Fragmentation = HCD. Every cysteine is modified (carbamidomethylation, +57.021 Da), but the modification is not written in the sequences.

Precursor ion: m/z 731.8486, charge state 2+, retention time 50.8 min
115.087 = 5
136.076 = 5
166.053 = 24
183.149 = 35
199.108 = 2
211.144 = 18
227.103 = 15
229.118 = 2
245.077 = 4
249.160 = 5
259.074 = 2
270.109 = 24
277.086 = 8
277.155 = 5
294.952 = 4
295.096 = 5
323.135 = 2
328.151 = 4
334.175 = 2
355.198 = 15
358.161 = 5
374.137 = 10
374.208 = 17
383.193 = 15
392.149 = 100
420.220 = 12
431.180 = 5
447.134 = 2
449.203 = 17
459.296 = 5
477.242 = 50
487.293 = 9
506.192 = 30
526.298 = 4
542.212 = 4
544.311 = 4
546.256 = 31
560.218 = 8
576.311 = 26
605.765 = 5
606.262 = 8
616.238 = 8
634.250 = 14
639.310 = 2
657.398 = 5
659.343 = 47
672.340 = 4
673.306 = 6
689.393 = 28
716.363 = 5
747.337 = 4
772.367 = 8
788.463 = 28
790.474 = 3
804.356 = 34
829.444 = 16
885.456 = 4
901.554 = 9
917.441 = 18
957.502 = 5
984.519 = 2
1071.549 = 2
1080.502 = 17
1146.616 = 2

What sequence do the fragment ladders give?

Charge 2+ and m/z 731.8486 put the neutral mass of the precursor at 1461.683 Da.

The y ladder begins at 19.018 (water plus a proton) and is read from the C-terminus:
y1 166.053: +147.035 = M(+15.99)
y2 295.096: +129.043 = E
y3 392.149: +97.053 = P
y4 506.192: +114.043 = N
y5 634.250: +128.058 = Q
y6 747.337: +113.087 = L/I
y7 804.356: +57.019 = G
y8 917.441: +113.085 = L/I
y9 1080.502: +163.061 = Y
From the final y ion to the full peptide (MH+): 382.19 = a gap of unknown composition

With a proton (1.007) as the starting point, the b ladder from the N-terminus reads:
b ion 270.109: +269.102 = a gap of unknown composition
b ion 383.193: +113.084 = L/I
b ion 546.256: +163.063 = Y
b ion 659.343: +113.087 = L/I
b ion 716.363: +57.020 = G
b ion 829.444: +113.081 = L/I
b ion 957.502: +128.058 = Q
b ion 1071.549: +114.047 = N
MH+ less water exceeds the last b ion by 373.13, corresponding to a gap of unknown composition

So far the sequence reads <269.102>LYLGLQNPEM[+15.9949], with masses in place of the unread parts. L stands for leucine or isoleucine, which have the same mass.

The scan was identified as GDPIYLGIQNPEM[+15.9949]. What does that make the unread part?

- GDP: calculated 269.101, observed 269.102
Its calculated mass is 1461.681 Da, and the precursor gives 1461.683.

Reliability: 99%
Fragment ions:
136.076,Y immonium
166.053,y1
183.149,int(PI-CO)
199.108,int(PE-CO)
211.144,int(PI)
227.103,int(PE)
249.160,int(IY-CO)
270.109,b3
277.086,y2-H2O
277.155,int(IY)
295.096,y2
328.151,y3-CH4SO
334.175,int(YLG)
355.198,a4
374.137,y3-H2O
374.208,int(PIY)
383.193,b4
392.149,y3
487.293,int(PIYL)
506.192,y4
544.311,int(PIYLG)
546.256,b5
616.238,y5-H2O
634.250,y5
657.398,int(PIYLGI)
659.343,b6
716.363,b7
747.337,y6
804.356,y7
829.444,b8
917.441,y8
957.502,b9
1071.549,b10
1080.502,y9